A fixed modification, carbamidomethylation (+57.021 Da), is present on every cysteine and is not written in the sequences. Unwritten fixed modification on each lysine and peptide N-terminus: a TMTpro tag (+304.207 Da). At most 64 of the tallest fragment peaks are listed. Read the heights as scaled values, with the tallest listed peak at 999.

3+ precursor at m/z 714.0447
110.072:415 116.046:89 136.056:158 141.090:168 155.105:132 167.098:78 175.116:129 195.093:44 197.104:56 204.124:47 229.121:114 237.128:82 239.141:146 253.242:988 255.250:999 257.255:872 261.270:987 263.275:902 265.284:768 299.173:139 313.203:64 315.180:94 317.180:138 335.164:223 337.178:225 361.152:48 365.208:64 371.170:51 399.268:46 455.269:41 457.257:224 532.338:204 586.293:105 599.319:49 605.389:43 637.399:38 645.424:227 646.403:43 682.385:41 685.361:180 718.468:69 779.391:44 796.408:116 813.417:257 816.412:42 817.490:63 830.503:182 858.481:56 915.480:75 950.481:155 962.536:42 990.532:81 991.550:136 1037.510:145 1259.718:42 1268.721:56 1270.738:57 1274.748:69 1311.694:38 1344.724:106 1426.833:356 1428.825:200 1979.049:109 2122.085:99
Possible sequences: {"INLANCISHQVEPANR": "99%"}
Chemical formula: C84[13C]7H151N27[15N]2O28S
Theoretical neutral mass: 2139.1180 Da
Error: -2.7 ppm
Matched intensity: 19%
Bond coverage: 10 of 15
Precursor neutral mass: 2139.112 Da
Order taken from the database: I1-N2, A4-N5, E12-N15
Labelled peaks:
110.072 415 imm H
116.046 89 unassigned
136.056 158 unassigned
141.090 168 unassigned
155.105 132 unassigned
167.098 78 unassigned
175.116 129 y1
195.093 44 unassigned
197.104 56 unassigned
204.124 47 unassigned
229.121 114 unassigned
237.128 82 unassigned
239.141 146 unassigned
253.242 988 unassigned
255.250 999 unassigned
257.255 872 unassigned
261.270 987 unassigned
263.275 902 unassigned
265.284 768 unassigned
299.173 139 internal NLA
313.203 64 unassigned
315.180 94 unassigned
317.180 138 unassigned
335.164 223 unassigned
337.178 225 unassigned
361.152 48 internal CIS
365.208 64 unassigned
371.170 51 unassigned
399.268 46 unassigned
455.269 41 unassigned
457.257 224 unassigned
532.338 204 b2
586.293 105 y5
599.319 49 unassigned
605.389 43 unassigned
637.399 38 unassigned
645.424 227 b3
646.403 43 unassigned
682.385 41 unassigned
685.361 180 y6
718.468 69 unassigned
779.391 44 unassigned
796.408 116 unassigned
813.417 257 y7
816.412 42 unassigned
817.490 63 unassigned
830.503 182 b5
858.481 56 unassigned
915.480 75 unassigned
950.481 155 y8
962.536 42 a6
990.532 81 b6
991.550 136 unassigned
1037.510 145 y9
1259.718 42 unassigned
1268.721 56 unassigned
1270.738 57 unassigned
1274.748 69 unassigned
1311.694 38 unassigned
1344.724 106 unassigned
1426.833 356 unassigned
1428.825 200 unassigned
1979.049 109 unassigned
2122.085 99 unassigned

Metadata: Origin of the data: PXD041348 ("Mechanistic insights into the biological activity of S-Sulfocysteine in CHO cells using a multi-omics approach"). In terms of species, the sample is from Cricetulus griseus. The sample: run type: fraction series; strain: CHO-K1 GS; material: cells; extract: tryptic peptides, high pH reversed-phase fraction; fraction: fraction 3. Digest: trypsin. Instrument = timsTOF Pro.